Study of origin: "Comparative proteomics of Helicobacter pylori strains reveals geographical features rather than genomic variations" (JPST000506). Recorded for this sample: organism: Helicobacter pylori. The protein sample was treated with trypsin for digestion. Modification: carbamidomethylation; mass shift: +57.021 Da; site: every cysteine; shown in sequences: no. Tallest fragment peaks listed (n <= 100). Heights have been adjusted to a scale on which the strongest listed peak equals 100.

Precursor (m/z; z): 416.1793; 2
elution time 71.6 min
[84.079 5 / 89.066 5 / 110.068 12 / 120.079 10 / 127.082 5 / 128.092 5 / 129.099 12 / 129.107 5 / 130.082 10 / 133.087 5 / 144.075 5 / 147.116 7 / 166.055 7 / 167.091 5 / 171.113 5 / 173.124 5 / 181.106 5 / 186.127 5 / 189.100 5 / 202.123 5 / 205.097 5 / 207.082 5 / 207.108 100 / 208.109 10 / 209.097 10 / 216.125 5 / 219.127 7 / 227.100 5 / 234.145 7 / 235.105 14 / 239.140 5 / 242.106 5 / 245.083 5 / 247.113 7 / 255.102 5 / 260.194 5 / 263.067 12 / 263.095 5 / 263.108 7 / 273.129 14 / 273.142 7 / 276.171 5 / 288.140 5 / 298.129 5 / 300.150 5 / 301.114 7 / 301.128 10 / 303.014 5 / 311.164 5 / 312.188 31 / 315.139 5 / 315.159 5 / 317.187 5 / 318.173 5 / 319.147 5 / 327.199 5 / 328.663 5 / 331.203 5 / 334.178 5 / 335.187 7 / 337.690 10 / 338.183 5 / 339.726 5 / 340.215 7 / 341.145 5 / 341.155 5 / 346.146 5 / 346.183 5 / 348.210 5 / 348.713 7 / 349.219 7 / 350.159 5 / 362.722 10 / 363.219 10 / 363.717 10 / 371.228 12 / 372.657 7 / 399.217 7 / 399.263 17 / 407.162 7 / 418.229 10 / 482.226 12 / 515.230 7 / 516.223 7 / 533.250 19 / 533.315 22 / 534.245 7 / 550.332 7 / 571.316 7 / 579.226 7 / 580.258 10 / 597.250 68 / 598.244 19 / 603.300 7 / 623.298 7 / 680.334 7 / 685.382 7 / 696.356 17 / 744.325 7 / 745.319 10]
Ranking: {"SFDM(+15.99)TSK": "99%"}
Modifications: oxidation on M4
Chemical formula: C34H54N8O14S
Theoretical neutral mass: 830.3480 Da
Precursor error: -4.8 ppm
Explained intensity: 39%
Neutral mass: 830.344 Da
Fragment ions:
84.079  K-NH3 immonium
120.079  F immonium
129.099  y1-H2O
130.082  y1-NH3
147.116  y1
207.108  a2
208.109  a2 iso1
216.125  y2-H2O
234.145  y2
235.105  b2
317.187  y3-H2O
318.173  y3-NH3
335.187  y3
372.657  y6^2
407.162  precursor-H2O^2
418.229  y4-CH4SO
482.226  y4
533.250  y5-CH4SO
534.245  y5-CH4SO iso1
579.226  y5-H2O
597.250  y5
598.244  y5 iso1
744.325  y6